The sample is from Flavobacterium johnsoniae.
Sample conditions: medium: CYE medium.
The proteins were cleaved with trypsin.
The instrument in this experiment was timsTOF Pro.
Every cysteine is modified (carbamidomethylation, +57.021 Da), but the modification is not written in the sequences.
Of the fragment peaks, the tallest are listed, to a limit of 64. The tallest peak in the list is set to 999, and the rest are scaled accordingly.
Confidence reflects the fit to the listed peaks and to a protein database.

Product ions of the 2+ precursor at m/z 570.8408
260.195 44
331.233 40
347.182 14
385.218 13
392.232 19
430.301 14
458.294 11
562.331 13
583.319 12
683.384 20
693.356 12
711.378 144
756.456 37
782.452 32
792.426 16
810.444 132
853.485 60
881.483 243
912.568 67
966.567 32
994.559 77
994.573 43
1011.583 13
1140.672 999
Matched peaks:
y2: 260.195
y3: 331.233
b6-H2O++: 347.182
b3: 385.218
y4: 430.301
precursor-NH3++: 562.331
b5: 583.319
a6: 683.384
b6: 711.378
y7: 756.456
a7: 782.452
b7-H2O: 792.426
b7: 810.444
a8: 853.485
b8: 881.483
y8: 912.568
a9: 966.567
b9: 994.573
precursor: 1140.672
Putative IDs:
#1 LDRPTQVALK, probability 0.80
#2 LDRPTQVAIK, probability 0.15
Neutral mass: 1139.667 Da